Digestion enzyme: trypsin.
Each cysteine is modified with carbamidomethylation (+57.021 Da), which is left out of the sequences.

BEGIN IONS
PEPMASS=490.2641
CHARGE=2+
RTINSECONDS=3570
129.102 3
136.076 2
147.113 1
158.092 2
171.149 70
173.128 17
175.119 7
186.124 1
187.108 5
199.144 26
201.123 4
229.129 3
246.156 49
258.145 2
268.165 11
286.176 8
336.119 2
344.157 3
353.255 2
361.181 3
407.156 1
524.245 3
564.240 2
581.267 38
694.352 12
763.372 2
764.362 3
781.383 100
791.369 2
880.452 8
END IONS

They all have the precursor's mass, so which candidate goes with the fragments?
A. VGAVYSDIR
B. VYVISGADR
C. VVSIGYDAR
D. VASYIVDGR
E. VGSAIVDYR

Best fit: C

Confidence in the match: confident
Interpreted peaks:
m/z 136.076: imm(Y)
m/z 158.092: y1-NH3
m/z 171.149: a2
m/z 173.128: int SI-CO
m/z 175.119: y1
m/z 187.108: int VS
m/z 199.144: b2
m/z 201.123: int SI
m/z 229.129: y2-NH3
m/z 246.156: y2
m/z 258.145: int SIG
m/z 268.165: b3-H2O
m/z 286.176: b3
m/z 336.119: int GYD
m/z 344.157: y3-NH3
m/z 361.181: y3
m/z 407.156: int GYDA
m/z 524.245: y4
m/z 564.240: y5-NH3
m/z 581.267: y5
m/z 694.352: y6
m/z 763.372: y7-H2O
m/z 764.362: y7-NH3
m/z 781.383: y7
m/z 880.452: y8